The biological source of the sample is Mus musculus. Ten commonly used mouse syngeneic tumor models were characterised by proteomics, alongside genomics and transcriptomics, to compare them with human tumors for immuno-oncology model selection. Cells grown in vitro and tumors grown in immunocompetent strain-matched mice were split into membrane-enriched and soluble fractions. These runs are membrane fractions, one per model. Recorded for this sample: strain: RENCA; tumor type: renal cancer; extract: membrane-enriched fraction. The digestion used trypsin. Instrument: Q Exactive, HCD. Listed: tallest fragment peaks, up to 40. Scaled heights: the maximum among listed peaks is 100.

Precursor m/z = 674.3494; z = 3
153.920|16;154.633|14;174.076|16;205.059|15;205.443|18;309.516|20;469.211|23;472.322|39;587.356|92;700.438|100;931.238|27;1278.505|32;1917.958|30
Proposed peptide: FDEVVSLC[+57.0215]EELIDLALR
Posterior probability: 0.60
Not ruled out: anything else [0.40]
Precursor neutral mass: 2020.026 Da
Fragment assignments: y4 at 472.322, y5 at 587.356, y6 at 700.438